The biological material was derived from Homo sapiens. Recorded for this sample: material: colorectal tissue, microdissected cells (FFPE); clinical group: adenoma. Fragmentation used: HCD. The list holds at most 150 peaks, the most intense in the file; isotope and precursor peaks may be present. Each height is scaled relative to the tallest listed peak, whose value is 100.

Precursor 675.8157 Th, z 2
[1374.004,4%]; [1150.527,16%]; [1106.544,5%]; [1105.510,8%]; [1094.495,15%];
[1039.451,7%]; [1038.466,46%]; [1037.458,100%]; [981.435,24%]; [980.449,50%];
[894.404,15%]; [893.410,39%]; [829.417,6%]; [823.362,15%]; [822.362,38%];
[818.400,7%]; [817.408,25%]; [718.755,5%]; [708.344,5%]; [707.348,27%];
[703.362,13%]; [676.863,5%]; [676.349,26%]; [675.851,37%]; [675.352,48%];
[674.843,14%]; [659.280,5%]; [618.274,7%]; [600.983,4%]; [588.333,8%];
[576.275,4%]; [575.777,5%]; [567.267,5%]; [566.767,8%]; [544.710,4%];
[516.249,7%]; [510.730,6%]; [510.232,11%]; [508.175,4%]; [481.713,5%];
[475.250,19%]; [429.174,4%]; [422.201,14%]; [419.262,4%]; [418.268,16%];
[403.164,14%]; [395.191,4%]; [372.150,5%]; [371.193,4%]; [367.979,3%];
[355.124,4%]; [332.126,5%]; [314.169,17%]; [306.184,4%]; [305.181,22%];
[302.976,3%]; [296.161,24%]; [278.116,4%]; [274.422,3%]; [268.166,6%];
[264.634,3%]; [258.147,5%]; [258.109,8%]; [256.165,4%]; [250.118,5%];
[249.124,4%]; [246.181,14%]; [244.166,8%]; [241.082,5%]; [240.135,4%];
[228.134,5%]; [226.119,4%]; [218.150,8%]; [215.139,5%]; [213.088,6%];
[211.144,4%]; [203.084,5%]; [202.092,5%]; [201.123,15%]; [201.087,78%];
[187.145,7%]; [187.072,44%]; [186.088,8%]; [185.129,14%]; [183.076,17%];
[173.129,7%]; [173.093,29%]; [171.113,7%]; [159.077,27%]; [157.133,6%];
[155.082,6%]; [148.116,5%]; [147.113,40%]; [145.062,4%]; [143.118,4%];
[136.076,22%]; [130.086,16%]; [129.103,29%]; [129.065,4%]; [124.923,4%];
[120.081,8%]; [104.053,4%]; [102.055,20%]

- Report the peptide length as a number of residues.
  The peptide has 13 residues.

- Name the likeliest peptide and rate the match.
  EALGSADC[+57.0215]ELSAK (99%)

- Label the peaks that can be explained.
  - 102.055: a1
- 129.103: y1-H2O
- 130.086: y1-NH3
- 143.118: int. LG-CO
- 145.062: int. GS
- 147.113: y1
- 148.116: y1 13C
- 157.133: int. AL-CO
- 159.077: int. SA
- 171.113: int. LG
- 173.093: a2
- 183.076: b2-H2O
- 185.129: int. AL
- 187.072: int. AD
- 201.087: b2
- 201.123: y2-NH3
- 202.092: b2 13C
- 218.150: y2
- 240.135: int. LGS-H2O
- 258.147: int. LGS
- 296.161: b3-H2O
- 305.181: y3
- 306.184: y3 13C
- 314.169: b3
- 371.193: b4
- 403.164: int. C[+57.0215]EL
- 418.268: y4
- 481.713: y9-H2O(2+)
- 510.232: y10-H2O(2+)
- 510.730: y10-H2O(2+) 13C
- 566.767: y11-H2O(2+)
- 567.267: y11-H2O(2+) 13C
- 575.777: y11(2+)
- 576.275: y11(2+) 13C
- 707.348: y6
- 708.344: y6 13C
- 822.362: y7
- 823.362: y7 13C
- 893.410: y8
- 980.449: y9
- 1037.458: y10
- 1038.466: y10 13C
- 1150.527: y11

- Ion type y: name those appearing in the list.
  y1, y2, y3, y4, y6, y7, y8, y9, y10 and y11.

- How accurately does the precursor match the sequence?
  The error is +2.6 ppm, given a calculated m/z of 675.8139.

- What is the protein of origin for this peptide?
  EF-hand domain-containing protein D2 (EFHD2, Q96C19), residues 46 to 58.